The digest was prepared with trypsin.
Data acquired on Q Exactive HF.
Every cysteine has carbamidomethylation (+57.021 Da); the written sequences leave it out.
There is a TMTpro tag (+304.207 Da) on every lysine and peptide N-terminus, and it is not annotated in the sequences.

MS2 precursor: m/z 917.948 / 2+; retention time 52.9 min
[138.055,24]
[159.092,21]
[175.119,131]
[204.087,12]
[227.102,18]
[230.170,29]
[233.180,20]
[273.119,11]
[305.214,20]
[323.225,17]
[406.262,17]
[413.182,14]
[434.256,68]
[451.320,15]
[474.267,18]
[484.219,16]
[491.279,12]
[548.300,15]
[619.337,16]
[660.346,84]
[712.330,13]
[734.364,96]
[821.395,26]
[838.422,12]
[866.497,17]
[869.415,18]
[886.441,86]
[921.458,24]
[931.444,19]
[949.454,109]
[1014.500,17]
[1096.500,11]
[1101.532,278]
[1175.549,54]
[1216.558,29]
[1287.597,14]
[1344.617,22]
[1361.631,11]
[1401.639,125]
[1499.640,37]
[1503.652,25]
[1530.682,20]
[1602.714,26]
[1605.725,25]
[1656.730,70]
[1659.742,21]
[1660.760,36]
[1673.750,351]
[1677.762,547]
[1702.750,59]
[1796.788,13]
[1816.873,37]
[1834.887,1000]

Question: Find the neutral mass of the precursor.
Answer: The m/z less the proton mass (1.00728), all multiplied by 2, is 1833.881 Da.

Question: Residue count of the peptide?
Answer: 14 residues in total.

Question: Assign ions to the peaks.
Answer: 175.119 y1 +R, 474.267 y4 +ALD, 660.346 y5 +W, 886.441 y7 +PE, 1014.500 y8 +Q, 1101.532 y9 +S, 1216.558 y10 +D, 1287.597 y11 +A, 1344.617 y12 +G, 1401.639 y13 +G, 434.256 b1 +E, 491.279 b2 +G, 548.300 b3 +G, 619.337 b4 +A, 734.364 b5 +D, 821.395 b6 +S, 949.454 b7 +Q, 1175.549 b9 +PE, 1361.631 b10 +W, 273.119 y2-NH3, 869.415 y7-NH3, 931.444 b7-H2O, 406.262 a1, 921.458 a7, 1834.887 parent, 413.182 internal PEW, 484.219 internal PEWA, 712.330 internal PEWALD, 159.092 Imm-W, 305.214 intact tag

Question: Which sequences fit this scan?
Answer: EGGADSQPEWALDR, 99%

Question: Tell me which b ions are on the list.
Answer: b1, b2, b3, b4, b5, b6, b7, b9 and b10.

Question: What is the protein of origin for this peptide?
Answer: Transmembrane prolyl 4-hydroxylase (P4htm, A6I372), residues 481 to 494.